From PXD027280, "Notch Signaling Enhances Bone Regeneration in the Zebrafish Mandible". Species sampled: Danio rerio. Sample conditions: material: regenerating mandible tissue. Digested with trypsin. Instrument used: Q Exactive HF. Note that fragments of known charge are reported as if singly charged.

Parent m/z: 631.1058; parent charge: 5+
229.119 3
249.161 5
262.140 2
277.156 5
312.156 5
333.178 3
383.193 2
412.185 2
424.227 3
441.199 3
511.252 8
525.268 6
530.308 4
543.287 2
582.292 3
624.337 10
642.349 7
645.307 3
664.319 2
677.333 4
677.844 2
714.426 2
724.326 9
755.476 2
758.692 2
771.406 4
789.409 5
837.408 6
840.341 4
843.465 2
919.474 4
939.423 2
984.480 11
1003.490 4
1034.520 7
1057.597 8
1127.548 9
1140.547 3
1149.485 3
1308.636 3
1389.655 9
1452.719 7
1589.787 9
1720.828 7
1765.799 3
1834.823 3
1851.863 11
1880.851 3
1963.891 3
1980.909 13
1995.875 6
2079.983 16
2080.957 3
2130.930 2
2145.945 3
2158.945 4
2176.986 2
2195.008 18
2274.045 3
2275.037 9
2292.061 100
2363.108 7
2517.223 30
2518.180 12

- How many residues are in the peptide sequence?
  A total of 29 residues.

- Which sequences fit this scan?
  AGAEVTIFAPDVEMMHVVNHC[+57.0215]EGKPVADK
Certainty: firm
Other candidates: -

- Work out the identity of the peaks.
  262.14 [y(2)], 333.18 [y(3)], 843.47 [y(8)], 1003.49 [y(9)], 1140.55 [y(10)], 677.33 [y(12)(2+)], 1452.72 [y(13)], 1589.79 [y(14)], 1720.83 [y(15)], 1851.86 [y(16)], 1980.91 [y(17)], 2079.98 [y(18)], 2195.01 [y(19)], 2292.06 [y(20)], 2363.11 [y(21)], 642.35 [b(7)], 789.41 [b(8)], 1834.82 [y(16)-NH3], 1963.89 [y(17)-NH3], 2176.99 [y(19)-H2O], 2274.05 [y(20)-H2O], 2275.04 [y(20)-NH3], 511.25 [b(6)-H2O], 624.34 [b(7)-H2O], 771.41 [b(8)-H2O], 229.12 [int EV], 312.16 [int PDV], 383.19 [int APDV], 441.20 [int PDVE]